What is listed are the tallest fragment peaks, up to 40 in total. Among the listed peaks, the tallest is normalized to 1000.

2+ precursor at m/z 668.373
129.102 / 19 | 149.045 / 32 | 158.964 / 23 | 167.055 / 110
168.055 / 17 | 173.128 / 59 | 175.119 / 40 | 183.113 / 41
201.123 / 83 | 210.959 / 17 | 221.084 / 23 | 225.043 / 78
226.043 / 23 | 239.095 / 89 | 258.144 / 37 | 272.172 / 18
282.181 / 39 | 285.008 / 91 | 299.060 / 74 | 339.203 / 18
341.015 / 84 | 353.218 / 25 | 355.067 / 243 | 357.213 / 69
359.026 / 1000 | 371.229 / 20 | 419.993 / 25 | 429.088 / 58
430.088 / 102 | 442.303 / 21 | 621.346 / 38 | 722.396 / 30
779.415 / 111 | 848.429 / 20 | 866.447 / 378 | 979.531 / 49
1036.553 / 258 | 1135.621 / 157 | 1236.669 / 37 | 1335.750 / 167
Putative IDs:
  VTVGISGTGGGFKR: very high
Molecular formula: C58H98N18O18
Intensity explained: 39%
From protein: ABC-type phosphate transport system, periplasmic component (sphX, A0A2K5ATA2)
Residues: 93-106
Precursor neutral mass: 1334.731 Da
Order taken from the database: G9-K13
Identified fragments: y1 (175.12), y6 (621.35), y7 (722.40), y8 (779.42), y9 (866.45), y10 (979.53), y11 (1036.55), y12 (1135.62), y13 (1236.67), b2 (201.12), b4 (357.21), y9-H2O (848.43), b2-H2O (183.11), b3-H2O (282.18), b4-H2O (339.20), a2 (173.13), int(TVG) (258.14), int(TVGI) (371.23)

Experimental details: Species of origin: Candidatus Nitrosocaldus cavascurensis. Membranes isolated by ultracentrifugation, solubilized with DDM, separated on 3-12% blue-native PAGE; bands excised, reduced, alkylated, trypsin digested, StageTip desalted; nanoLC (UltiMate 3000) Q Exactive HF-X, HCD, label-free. Recorded for this sample: material: cell membrane fraction; medium: freshwater medium with 1 mM ammonium chloride and 1 mM pyruvate; setting: bioreactor batch culture at 68 °C, pH 7.0; extract: n-dodecyl-beta-D-maltoside solubilized membrane proteins, blue-native PAGE gel bands. Digestion was done with trypsin. Fragment m/z values are singly charged equivalents where a charge could be assigned, and as recorded otherwise.